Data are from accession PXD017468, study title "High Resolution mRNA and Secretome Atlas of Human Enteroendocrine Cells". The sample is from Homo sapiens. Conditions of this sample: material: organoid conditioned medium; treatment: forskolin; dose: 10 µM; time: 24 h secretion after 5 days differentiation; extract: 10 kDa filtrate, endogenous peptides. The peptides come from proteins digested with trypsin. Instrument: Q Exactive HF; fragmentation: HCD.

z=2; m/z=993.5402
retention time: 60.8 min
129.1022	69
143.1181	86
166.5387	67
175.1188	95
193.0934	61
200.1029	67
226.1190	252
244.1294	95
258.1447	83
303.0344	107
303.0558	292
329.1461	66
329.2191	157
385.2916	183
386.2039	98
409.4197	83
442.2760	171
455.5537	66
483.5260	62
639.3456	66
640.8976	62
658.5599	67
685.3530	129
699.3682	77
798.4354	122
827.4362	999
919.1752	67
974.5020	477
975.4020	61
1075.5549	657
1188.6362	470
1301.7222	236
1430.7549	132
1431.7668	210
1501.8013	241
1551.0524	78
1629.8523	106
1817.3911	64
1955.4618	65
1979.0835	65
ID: VSGIQAELLTFPNSSPGLR
Estimated probability: 99%
Elemental formula: C88H144N24O28 | Mass error: +3.9 ppm | Backbone bonds with an ion: 11 of 18 | From protein: Cadherin-1 (CDH1, P12830) | Species: Homo sapiens | Order not fixed by the main ion series: V1-G3, P12-S15, P16-L18
Fragment matches:
175.1188 → y1 +R
442.2760 → y4 +PGL
827.4362 → y8
974.5020 → y9 +F
1075.5549 → y10 +T
1188.6362 → y11 +L
1301.7222 → y12 +L
1430.7549 → y13 +E
1501.8013 → y14 +A
1629.8523 → y15 +Q
244.1294 → b3 +VSG
685.3530 → b7
798.4354 → b8 +L
226.1190 → b3-H2O
200.1029 → QA internal
258.1447 → SGI internal
329.1461 → QAE internal
386.2039 → SGIQ internal
1431.7668 → y13 M+1